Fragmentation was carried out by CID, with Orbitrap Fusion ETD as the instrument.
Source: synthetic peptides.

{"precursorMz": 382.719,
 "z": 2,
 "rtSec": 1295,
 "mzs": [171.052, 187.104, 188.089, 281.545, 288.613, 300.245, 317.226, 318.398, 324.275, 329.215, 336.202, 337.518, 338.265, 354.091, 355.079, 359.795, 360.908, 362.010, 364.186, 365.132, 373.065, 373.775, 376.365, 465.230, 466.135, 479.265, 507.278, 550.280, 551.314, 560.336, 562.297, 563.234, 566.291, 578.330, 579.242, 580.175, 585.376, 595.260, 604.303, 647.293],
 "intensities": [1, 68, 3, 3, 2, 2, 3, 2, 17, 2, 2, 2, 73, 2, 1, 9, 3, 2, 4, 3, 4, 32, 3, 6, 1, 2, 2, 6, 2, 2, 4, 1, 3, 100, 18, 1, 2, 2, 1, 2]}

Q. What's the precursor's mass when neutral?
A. It comes to 763.423 Da, via (m/z − 1.00728) × 2.

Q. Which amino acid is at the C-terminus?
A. A = alanine.

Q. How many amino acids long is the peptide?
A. The peptide has 7 residues.

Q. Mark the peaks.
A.
y2 187.10
b3 336.20
b4 465.23
VHEL internal 479.27
y5 566.29
b5 578.33

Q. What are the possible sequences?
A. {"VVHELPA": "95%"}

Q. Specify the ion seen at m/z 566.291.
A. At m/z 566.291: y5, corresponding to the last 5 residues (HELPA), charge 1+.